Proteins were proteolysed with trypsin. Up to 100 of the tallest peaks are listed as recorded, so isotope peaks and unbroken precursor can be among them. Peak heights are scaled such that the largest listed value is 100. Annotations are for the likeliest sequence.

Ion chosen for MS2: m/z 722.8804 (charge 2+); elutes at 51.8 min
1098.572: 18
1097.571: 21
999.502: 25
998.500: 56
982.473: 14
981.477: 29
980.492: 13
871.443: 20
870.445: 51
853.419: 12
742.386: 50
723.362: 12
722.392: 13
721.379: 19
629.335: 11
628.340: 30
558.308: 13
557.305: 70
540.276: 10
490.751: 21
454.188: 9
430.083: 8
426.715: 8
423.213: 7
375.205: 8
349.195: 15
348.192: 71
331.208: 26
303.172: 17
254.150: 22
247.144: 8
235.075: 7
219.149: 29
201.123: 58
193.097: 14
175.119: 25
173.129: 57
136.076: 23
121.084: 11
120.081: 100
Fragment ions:
120.081	imm F
121.084	imm F isotope
173.129	a2
175.119	y1
201.123	b2
219.149	internal FV-CO
247.144	internal FV
331.208	y3
348.192	b3
349.195	b3 isotope
375.205	internal FVQ
426.715	y8-H2O²⁺
490.751	y9-H2O²⁺
540.276	y5-NH3
557.305	y5
558.308	y5 isotope
628.340	y6
742.386	y7
853.419	y8-NH3
870.445	y8
871.443	y8 isotope
980.492	y9-H2O
981.477	y9-NH3
982.473	y9-NH3 isotope
998.500	y9
999.502	y9 isotope
1097.571	y10
1098.572	y10 isotope
Candidate: SLFVQQNAPEGVR - 0.99
Modifications: none | Formula: C63H101N19O20 | Calculated monoisotopic mass: 1443.7470 Da | Error: -0.5 ppm | Explained intensity: 84% | Bonds covered: 9 of 12 | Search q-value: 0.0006 | Source protein: MABP domain-containing protein (PTSG_12578, F2UIK6) | Precursor neutral mass: 1443.746 Da | Residues the ladder does not order: S1-L2, P9-E10, G11-V12